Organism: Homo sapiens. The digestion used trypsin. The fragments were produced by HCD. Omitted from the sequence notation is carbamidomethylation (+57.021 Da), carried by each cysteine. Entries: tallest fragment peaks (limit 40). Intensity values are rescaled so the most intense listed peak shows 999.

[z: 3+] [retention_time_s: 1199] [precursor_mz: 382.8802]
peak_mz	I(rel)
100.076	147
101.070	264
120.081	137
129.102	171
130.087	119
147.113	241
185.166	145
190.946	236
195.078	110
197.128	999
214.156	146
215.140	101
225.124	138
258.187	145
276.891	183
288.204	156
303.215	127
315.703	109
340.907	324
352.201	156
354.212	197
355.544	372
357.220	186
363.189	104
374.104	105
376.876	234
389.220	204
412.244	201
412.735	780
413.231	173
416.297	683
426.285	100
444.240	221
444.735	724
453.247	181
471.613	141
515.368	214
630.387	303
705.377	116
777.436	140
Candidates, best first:
1) QLQM[Oxidation]DVIRK, probability 0.99
PTMs: oxidation on M4
Formula: C48H87N15O15S
Monoisotopic mass: 1145.6227 Da
Precursor mass error: -3.4 ppm
Intensity explained: 49%
Bond coverage: 7 of 8
Observed mass: 1145.619 Da
Residues whose order the peaks leave open: Q1-L2
Identified fragments: y(7)-NH3²⁺ = 444.735 | y(3) = 416.297 | y(5) = 630.387 | a(1) = 101.070 | y(1) = 147.113 | prec-H2O³⁺ = 376.876 | y(7)-H2O²⁺ = 444.240 | y(4) = 515.368 | y(6)²⁺ = 389.220 | y(6)-CH4SO²⁺ = 357.220 | y(7)²⁺ = 453.247 | y(1)-H2O = 129.102 | b(3)-H2O = 352.201 | a(2) = 214.156 | y(4)²⁺ = 258.187 | y(6) = 777.436 | b(2)-NH3 = 225.124 | y(2) = 303.215 | y(1)-NH3 = 130.087 | y(5)²⁺ = 315.703